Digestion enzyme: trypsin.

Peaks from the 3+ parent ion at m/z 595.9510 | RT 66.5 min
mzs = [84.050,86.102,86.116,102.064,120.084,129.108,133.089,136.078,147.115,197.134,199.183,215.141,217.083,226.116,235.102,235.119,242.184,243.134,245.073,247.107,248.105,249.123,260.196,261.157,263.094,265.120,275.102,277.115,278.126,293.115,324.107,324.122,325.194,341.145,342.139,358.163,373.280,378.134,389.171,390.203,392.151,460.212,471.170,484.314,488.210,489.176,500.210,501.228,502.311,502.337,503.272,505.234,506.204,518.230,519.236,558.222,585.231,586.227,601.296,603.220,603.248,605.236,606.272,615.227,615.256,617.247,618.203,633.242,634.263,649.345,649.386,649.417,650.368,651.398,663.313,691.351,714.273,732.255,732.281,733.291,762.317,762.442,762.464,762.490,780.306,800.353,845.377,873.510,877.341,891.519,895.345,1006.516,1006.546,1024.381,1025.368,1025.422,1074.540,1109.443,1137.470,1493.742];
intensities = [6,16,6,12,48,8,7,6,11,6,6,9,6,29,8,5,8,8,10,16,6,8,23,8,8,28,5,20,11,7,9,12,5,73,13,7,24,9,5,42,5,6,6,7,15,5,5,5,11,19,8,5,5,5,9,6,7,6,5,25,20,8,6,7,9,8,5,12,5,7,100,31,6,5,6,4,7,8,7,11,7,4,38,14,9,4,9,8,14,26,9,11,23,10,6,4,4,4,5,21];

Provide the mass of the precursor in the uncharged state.
Using (m/z − 1.00728) × 3, the mass is 1784.831 Da.

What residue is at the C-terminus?
Lysine, K.

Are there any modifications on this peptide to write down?
No reportable modification.

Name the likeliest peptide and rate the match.
1. EYPQDFDELFEILK - high

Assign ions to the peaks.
{"y1": 147.115, "y2": 260.196, "y3": 373.280, "y5": 649.386, "y5^2": 325.194, "y6": 762.464, "y7": 891.519, "y8": 1006.546, "y12": 1493.742, "b2": 293.115, "b4": 518.230, "b5": 633.242, "b6": 780.306, "b7": 895.345, "b8": 1024.381, "b9": 1137.470, "y2-H2O": 242.184, "y4-H2O": 484.314, "y7-H2O": 873.510, "b2-H2O": 275.102, "b4-H2O": 500.210, "b6-H2O": 762.317, "b7-H2O": 877.341, "a2": 265.120, "internal PQD": 341.145, "internal DEL": 358.163, "internal ELF": 390.203, "internal PQDF": 488.210, "internal PQDFDE": 732.281, "imm. Y": 136.078}

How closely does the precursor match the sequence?
Calculated m/z 595.9576 implies an error of -11.0 ppm.